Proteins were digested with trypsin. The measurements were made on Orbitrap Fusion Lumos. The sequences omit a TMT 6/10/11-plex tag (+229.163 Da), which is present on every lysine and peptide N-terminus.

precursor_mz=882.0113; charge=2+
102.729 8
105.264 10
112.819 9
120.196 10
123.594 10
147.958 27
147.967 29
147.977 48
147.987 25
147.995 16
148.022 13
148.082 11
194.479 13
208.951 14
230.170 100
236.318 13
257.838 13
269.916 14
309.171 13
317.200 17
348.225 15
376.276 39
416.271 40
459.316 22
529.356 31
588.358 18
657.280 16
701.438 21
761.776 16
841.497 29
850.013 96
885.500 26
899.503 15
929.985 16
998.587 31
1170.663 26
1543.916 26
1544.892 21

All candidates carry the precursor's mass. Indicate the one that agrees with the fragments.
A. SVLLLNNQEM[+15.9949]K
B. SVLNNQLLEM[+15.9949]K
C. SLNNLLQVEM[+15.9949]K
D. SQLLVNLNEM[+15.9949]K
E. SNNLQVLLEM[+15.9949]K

B - SVLNNQLLEM[+15.9949]K. Per candidate, the matched b and y ions number 4 for A, 6 for B, 2 for C, 2 for D and 4 for E.

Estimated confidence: 0.99
Peaks accounted for:
230.170 cleaved tag
317.200 b1
376.276 y1
416.271 b2
459.316 y2-64
529.356 b3
588.358 y3-64
701.438 y4-64
850.013 precursor-64(2+)
885.500 b6
998.587 b7
1170.663 y8-64